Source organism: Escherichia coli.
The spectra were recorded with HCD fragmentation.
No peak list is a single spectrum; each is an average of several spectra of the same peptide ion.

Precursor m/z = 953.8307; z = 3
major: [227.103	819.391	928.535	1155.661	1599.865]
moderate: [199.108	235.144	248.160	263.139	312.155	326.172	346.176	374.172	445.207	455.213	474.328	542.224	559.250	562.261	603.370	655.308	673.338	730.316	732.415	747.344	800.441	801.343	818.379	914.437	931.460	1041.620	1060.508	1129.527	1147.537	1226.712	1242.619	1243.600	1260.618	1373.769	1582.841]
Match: YVNNANAALESLPEFANLPVEELITK (99%)
Protein: Superoxide dismutase [Mn] (sodA, P00448) | Residues whose order the peaks leave open: Y1-V2, N3-A5, N6-A7, P13-E14, P19-V20, T25-K26
Fragment annotation: 928.535: y8, 1599.865: y14, 227.103: int. PE, 1155.661: y10, 374.172: int. PEF, 1226.712: y11, 559.250: int. PEFAN, 818.379: b8, 1041.620: y9, 1129.527: b11-H2O, 1373.769: y12, 248.160: y2, 800.441: y14++, 199.108: int. PE-CO, 747.344: b7, 931.460: b9, 445.207: int. PEFA, 730.316: b7-NH3, 235.144: a2, 1243.600: b12-NH3, 455.213: int. PVEE, 914.437: b9-NH3, 562.261: b5, 732.415: y6, 1147.537: b11, 1582.841: y14-NH3, 1260.618: b12, 474.328: y4, 1242.619: b12-H2O, 1060.508: b10, 603.370: y5, 326.172: int. PVE, 263.139: b2